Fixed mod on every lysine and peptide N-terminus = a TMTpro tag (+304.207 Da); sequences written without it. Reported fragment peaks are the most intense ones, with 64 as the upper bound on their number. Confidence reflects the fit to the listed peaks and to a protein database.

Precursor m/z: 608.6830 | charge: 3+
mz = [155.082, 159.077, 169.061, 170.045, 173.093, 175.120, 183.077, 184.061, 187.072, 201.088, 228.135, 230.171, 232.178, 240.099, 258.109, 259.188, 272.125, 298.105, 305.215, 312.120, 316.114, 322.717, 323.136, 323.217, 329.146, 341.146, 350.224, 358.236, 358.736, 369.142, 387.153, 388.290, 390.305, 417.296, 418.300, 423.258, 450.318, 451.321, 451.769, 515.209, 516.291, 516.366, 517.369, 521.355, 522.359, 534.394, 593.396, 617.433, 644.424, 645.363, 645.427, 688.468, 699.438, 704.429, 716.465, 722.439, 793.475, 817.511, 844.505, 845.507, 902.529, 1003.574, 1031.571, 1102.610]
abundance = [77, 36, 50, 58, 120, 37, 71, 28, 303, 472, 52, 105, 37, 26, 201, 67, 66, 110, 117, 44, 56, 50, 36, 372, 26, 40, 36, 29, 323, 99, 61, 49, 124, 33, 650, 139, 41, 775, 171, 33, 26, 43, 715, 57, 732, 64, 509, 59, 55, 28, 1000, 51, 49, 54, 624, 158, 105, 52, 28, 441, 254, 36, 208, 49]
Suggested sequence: IVQAEGEAEAAK - 0.99
Formula: C67[13C]14H136N16[15N]4O26
Calculated monoisotopic mass: 1823.0286 Da
Explained intensity: 79%
Backbone bonds with an ion: 11 of 11
Measured neutral mass: 1823.027 Da
Residues the ladder does not order: none
Marked peaks:
m/z 645.427: b3
m/z 451.321: y1
m/z 522.359: y2
m/z 517.369: b2
m/z 418.300: b1
m/z 716.465: b4
m/z 593.396: y3
m/z 201.088: int AE
m/z 845.507: b5
m/z 187.072: int EG
m/z 902.529: b6
m/z 1031.571: b7
m/z 258.109: int AEG
m/z 722.439: y4
m/z 390.305: a1
m/z 173.093: int AE-CO
m/z 305.215: tag ion
m/z 298.105: int EGE-H2O
m/z 793.475: y5
m/z 183.077: int AE-H2O
m/z 272.125: int AEA
m/z 387.153: int AEGE
m/z 617.433: a3
m/z 316.114: int EGE
m/z 704.429: y4-H2O
m/z 817.511: a5
m/z 228.135: int VQ
m/z 688.468: a4
m/z 169.061: int EG-H2O
m/z 1102.610: b8
m/z 699.438: b4-NH3
m/z 1003.574: a7
m/z 159.077: int EG-CO
m/z 240.099: int AEG-H2O
m/z 329.146: int QAE

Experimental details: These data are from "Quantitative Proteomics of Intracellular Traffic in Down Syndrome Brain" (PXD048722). Taxon: Mus musculus. Sample details: strain: Ts65Dn x B6C3F1 offspring; material: cerebral cortex synaptic fraction; extract: Triton-insoluble synaptic fraction. The protease here was trypsin. Spectrometer: Orbitrap Fusion.